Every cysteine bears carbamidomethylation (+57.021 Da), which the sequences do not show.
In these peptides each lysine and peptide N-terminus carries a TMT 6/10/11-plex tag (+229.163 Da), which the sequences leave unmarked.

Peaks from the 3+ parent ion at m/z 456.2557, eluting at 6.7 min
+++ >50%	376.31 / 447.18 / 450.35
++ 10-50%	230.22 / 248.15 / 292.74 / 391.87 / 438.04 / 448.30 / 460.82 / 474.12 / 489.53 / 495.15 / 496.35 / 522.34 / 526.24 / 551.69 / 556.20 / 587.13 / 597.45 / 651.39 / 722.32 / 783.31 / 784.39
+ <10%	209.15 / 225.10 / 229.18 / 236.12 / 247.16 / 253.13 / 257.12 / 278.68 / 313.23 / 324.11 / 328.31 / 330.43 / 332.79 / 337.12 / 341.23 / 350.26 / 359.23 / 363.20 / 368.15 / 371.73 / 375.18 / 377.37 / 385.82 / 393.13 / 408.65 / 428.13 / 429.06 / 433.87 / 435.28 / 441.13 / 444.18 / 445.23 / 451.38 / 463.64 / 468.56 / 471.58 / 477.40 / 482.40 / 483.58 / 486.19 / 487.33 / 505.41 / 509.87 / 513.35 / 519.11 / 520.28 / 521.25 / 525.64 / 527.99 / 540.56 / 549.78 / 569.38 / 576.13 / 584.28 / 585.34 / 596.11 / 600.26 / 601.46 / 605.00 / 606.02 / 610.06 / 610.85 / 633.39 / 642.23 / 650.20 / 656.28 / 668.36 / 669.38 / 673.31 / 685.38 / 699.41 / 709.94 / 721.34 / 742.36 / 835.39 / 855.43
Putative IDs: {"GYFADHAK": "near certain, 99%"}
Mods: only the fixed ones
Theoretical neutral mass: 1365.7447 Da
Explained intensity: 34%
Protein: Extracellular matrix organizing protein FRAS1 (FRAS1, Q86XX4)
Observed mass: 1365.745 Da
Order taken from the database: G1-F3
Fragment ions:
m/z 292.74: y3++
m/z 350.26: y4++
m/z 376.31: y1
m/z 377.37: y1 isotope
m/z 385.82: y5++
m/z 447.18: y2
m/z 448.30: y2 isotope
m/z 460.82: b6++
m/z 569.38: a3
m/z 584.28: y3
m/z 585.34: y3 isotope
m/z 597.45: b3
m/z 668.36: b4
m/z 669.38: b4 isotope
m/z 783.31: b5
m/z 784.39: b5 isotope

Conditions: The origin of the sample is Homo sapiens. Lysates reduced (TCEP), alkylated (iodoacetamide), SP3 on-bead Lys-C/trypsin digestion, TMT labelling, pooling, high-pH reversed-phase fractionation into 24 fractions; LC-MS/MS with FAIMS on Orbitrap Fusion. The sample: material: cell line lysate. Cleavage enzyme: trypsin. Spectra were acquired by CID fragmentation; the instrument was Orbitrap Fusion. Fragments were measured at unit resolution, so match them within 0.5 m/z.